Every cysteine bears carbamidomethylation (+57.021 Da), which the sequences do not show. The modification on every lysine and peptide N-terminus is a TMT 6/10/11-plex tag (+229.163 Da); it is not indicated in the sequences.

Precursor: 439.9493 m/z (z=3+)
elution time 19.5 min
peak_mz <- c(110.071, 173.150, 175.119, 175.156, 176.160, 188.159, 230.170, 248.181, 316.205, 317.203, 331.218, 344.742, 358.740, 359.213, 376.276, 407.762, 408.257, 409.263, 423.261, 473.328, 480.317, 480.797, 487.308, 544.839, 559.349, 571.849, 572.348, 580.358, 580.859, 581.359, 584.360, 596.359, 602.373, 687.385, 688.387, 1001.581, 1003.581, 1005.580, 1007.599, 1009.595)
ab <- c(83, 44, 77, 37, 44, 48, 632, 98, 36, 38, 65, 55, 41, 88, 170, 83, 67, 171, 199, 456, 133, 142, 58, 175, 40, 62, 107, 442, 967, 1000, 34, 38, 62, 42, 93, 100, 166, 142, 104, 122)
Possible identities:
1. SLATSRPK (90%)
Mods: only the fixed ones | Elemental formula: C52[13C]8H106N14[15N]2O16 | Precursor error: +6.0 ppm | Matched intensity: 27% | Bonds covered: 5 of 7 | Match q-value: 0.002 | Protein match: Helicase ARIP4 (Rad54l2, Q99NG0) | Organism: Mus musculus | Order not fixed by the main ion series: L2-A3, S5-R6
Marked peaks: intact tag (230.170), b1 (317.203), y4++ (358.740), y1 (376.276), y5++ (409.263), b6++ (423.261), y2 (473.328), b4-H2O (584.360), b4 (602.373)

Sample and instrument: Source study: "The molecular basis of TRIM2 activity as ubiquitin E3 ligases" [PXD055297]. The study's record names Homo sapiens and Mus musculus. Conditions of this sample: method: TMT isobaric labelling, high pH reversed-phase fractionation, nanoLC-MS/MS DDA; fraction: fraction 11. The peptides come from proteins digested with trypsin. Tandem mass spectra were obtained by HCD.